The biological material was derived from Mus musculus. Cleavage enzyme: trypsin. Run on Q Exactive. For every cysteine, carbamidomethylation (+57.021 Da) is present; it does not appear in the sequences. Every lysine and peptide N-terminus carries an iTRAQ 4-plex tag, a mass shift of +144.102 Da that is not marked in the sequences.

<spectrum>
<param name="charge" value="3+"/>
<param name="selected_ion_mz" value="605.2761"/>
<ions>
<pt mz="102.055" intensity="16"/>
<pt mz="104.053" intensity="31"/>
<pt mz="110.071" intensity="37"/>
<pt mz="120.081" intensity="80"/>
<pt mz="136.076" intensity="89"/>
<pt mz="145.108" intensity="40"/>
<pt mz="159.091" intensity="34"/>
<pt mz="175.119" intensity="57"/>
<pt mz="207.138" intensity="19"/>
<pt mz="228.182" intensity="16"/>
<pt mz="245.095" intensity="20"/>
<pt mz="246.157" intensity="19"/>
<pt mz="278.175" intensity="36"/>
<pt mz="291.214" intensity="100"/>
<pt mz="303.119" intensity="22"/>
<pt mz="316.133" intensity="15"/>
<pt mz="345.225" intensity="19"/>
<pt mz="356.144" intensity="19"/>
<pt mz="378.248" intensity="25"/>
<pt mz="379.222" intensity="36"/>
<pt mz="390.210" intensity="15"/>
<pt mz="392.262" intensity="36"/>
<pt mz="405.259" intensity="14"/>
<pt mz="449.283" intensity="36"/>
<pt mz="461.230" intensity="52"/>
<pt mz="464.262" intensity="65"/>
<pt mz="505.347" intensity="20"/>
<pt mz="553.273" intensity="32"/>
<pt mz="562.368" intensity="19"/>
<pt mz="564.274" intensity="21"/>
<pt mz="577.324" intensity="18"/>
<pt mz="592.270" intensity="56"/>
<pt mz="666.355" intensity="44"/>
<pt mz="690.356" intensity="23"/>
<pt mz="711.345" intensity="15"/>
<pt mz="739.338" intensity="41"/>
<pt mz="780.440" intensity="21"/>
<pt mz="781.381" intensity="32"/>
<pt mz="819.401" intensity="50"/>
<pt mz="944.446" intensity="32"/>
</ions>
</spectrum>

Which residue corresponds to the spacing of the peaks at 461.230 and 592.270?
The distance between the peaks is 131.040, which fits the residue mass of methionine (M), 131.040.

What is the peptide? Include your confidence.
{"MGQMFMYDLYQSR": 0.99}

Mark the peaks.
y1 (175.12), y3 (390.21), y4 (553.27), y5 (666.36), y6 (781.38), y7 (944.45), b3 (461.23), b4 (592.27), b5 (739.34), a4 (564.27), a5 (711.35), M immonium (104.05), F immonium (120.08), Y immonium (136.08), whole tag (145.11)

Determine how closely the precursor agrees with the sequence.
Calculation gives m/z 605.2779, hence an error of -3.0 ppm.

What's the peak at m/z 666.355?
It is y5 at m/z 666.355: the last 5 residues (LYQSR), charge 1+.

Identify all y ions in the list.
y1, y3, y4, y5, y6 and y7.

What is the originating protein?
Cleavage and polyadenylation specificity factor subunit 2 (Cpsf2, O35218), residues 93 to 105.